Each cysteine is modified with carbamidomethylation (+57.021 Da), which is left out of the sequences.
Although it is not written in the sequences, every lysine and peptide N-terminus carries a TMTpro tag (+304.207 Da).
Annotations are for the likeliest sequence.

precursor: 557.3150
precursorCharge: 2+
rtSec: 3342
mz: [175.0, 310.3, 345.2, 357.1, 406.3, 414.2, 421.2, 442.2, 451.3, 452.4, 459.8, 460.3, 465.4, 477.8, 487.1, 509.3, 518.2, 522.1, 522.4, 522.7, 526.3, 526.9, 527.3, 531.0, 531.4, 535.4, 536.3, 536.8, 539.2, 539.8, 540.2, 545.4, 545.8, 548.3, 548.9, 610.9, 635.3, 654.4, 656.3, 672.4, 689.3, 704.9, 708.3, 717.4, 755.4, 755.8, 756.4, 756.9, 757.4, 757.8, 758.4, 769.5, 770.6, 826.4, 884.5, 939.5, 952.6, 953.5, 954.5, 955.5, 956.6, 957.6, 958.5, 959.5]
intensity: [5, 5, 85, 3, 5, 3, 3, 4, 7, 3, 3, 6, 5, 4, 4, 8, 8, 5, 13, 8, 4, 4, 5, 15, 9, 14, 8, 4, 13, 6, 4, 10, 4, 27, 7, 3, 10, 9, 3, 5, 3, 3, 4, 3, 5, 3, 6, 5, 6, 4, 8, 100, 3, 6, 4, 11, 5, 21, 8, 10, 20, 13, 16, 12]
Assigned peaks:
175.0,y1 +R
345.2,y3 +GL
460.3,y4 +D
708.3,y6 +FT
406.3,b1 +T
654.4,b3 +FT
769.5,b4 +D
826.4,b5 +G
939.5,b6 +L
442.2,y4-H2O
535.4,b2-H2O
548.3,parent-H2O²⁺
770.6,b4 iso1
Peptide candidates:
#1 TFTDGLR (0.90)
#2 TFTDAVR (0.05)
PTMs: only the fixed ones
Formula: C43[13C]7H81N11[15N]2O15
Explained intensity: 44%
Cleavages seen: 5 of 6
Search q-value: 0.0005
Measured neutral mass: 1112.615 Da
Stretches of unproven order: F2-T3

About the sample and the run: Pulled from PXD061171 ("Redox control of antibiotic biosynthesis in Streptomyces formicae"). The sample was sourced from Streptomyces formicae. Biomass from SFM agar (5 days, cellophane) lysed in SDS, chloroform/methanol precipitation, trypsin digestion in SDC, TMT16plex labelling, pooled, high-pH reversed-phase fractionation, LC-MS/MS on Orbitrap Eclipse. Recorded for this sample: material: whole-cell biomass; medium: SFM agar; time: 5 days growth. Digest: trypsin. Acquired on Orbitrap Eclipse with CID. The fragment scans are low resolution (about ±0.5 m/z).